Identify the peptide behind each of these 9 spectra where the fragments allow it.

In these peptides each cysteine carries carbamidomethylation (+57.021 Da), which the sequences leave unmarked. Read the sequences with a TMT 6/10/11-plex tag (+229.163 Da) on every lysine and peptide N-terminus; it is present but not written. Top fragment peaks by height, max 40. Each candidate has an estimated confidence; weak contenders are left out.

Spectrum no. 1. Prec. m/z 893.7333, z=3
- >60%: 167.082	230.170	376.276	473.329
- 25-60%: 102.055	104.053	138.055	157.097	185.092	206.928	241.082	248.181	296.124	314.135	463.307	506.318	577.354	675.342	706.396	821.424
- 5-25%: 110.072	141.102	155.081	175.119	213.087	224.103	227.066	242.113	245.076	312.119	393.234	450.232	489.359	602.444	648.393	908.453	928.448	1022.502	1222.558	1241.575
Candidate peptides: no reliable match

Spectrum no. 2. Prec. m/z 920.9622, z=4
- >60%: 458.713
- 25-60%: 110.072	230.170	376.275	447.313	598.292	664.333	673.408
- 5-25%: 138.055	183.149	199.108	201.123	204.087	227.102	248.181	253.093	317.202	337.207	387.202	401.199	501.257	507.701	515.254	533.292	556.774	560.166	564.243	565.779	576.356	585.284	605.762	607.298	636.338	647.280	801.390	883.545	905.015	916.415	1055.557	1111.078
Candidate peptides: not identified

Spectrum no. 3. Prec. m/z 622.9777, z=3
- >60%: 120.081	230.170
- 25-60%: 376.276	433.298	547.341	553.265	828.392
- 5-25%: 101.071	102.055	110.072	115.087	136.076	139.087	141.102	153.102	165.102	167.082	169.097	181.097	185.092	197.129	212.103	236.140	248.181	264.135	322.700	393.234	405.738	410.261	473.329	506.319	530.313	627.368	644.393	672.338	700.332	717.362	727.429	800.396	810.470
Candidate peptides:
  YCFQITT(+79.97)PNGK (medium)
  YCFQIT(+79.97)TPNGK (very low)
From protein: DCC-interacting protein 13-beta (APPL2, Q8NEU8)
Taxon: Homo sapiens
Annotation for the leading candidate: 101.071 [imm Q], 120.081 [imm F], 136.076 [imm Y], 212.103 [int. PN], 230.170 [intact tag], 322.700 [y4++], 376.276 [y1], 393.234 [b1], 433.298 [y2], 530.313 [y3-NH3], 547.341 [y3], 553.265 [b2], 627.368 [y4-NH3], 644.393 [y4], 672.338 [a3], 700.332 [b3], 727.429 [y5-H3PO4], 800.396 [a4], 828.392 [b4]

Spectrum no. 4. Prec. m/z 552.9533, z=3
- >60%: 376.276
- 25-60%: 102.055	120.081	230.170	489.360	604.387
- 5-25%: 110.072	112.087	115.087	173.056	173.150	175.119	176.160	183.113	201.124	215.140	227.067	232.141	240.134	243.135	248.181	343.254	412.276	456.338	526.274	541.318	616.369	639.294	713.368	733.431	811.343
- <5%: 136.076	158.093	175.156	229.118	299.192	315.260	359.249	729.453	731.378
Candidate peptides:
  S(+79.97)LEGDLEDLK (high)
Backbone bonds with an ion: 6 of 9
From protein: Lamin-B1 (LMNB1, P20700)
Taxon: Homo sapiens
Annotation: 102.055 [imm E], 173.056 [int. GD], 201.124 [int. DL-CO], 215.140 [int. LE-CO], 229.118 [int. DL], 230.170 [intact tag], 243.135 [int. LE], 359.249 [y1-NH3], 376.276 [y1], 412.276 [b2-H3PO4], 489.360 [y2], 541.318 [b3-H3PO4], 604.387 [y3], 639.294 [b3], 713.368 [b5-H3PO4], 733.431 [y4], 811.343 [b5]

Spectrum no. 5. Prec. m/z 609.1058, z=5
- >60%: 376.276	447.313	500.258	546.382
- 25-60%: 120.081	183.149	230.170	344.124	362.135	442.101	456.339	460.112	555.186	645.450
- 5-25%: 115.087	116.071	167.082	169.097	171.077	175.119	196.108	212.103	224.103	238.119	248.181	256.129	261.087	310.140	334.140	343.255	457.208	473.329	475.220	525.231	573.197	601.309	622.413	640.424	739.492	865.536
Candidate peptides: no peptide assigned

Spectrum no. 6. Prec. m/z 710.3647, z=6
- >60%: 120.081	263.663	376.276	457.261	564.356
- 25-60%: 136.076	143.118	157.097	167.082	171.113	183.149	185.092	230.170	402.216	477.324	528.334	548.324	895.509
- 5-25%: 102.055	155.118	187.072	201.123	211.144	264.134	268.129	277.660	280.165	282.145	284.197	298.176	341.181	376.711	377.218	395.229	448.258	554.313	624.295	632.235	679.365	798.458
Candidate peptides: no peptide assigned

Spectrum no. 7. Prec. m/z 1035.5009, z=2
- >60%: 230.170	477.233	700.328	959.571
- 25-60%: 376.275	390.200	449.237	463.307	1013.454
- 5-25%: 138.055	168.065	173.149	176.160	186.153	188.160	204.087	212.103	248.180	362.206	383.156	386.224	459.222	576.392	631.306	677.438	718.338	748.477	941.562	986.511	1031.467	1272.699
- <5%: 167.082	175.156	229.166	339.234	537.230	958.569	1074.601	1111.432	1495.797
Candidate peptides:
  CSPGS(+79.97)PTDPNATLSK (high)
Backbone bonds with an ion: 11 of 14
From protein: Forkhead box protein J2 (FOXJ2, Q9P0K8)
Taxon: Homo sapiens
Annotation: 212.103 [int. PN], 230.170 [intact tag], 362.206 [a1], 376.275 [y1], 390.200 [b1], 449.237 [a2], 459.222 [b2-H2O], 463.307 [y2], 477.233 [b2], 576.392 [y3], 631.306 [b4], 677.438 [y4], 700.328 [b5-H3PO4], 748.477 [y5], 941.562 [y7-H2O], 959.571 [y7], 986.511 [p-H3PO4++], 1013.454 [b8-H3PO4], 1074.601 [y8], 1111.432 [b8], 1272.699 [y10], 1495.797 [y13-H3PO4]

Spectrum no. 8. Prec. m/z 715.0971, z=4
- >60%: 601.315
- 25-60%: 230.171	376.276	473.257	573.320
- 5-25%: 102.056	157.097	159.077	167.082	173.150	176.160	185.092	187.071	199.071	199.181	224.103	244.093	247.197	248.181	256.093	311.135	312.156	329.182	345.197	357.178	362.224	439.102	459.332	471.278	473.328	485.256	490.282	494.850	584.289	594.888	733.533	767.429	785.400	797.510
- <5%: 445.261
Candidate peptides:
  DQQPSGS(+79.97)EGEDDDAEAALKK (medium)
  DQQPS(+79.97)GSEGEDDDAEAALKK (very low)
From protein: THUMP domain-containing protein 1 (THUMPD1, Q9NXG2)
Taxon: Homo sapiens
Annotation for the leading candidate: 102.056 [imm E], 157.097 [int. PS-CO], 159.077 [int. EG-CO], 167.082 [int. PS-H2O], 185.092 [int. PS], 187.071 [int. EG], 230.171 [intact tag], 345.197 [b1], 376.276 [y1], 445.261 [a2], 459.332 [y4++], 473.257 [b2], 494.850 [y5++], 573.320 [a3], 584.289 [b3-NH3], 594.888 [y7++], 601.315 [b3], 733.533 [y2], 767.429 [y10++], 785.400 [b5]

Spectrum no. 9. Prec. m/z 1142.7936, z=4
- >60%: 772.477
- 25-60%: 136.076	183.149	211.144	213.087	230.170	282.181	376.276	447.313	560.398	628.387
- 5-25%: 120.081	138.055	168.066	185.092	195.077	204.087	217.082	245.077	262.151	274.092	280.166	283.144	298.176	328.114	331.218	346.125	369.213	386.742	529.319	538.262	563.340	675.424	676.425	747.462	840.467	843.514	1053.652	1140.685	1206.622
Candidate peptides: no peptide assigned

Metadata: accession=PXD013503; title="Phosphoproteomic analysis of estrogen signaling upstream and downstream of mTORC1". The sample analysed here came from Homo sapiens. MS instrument: Q Exactive.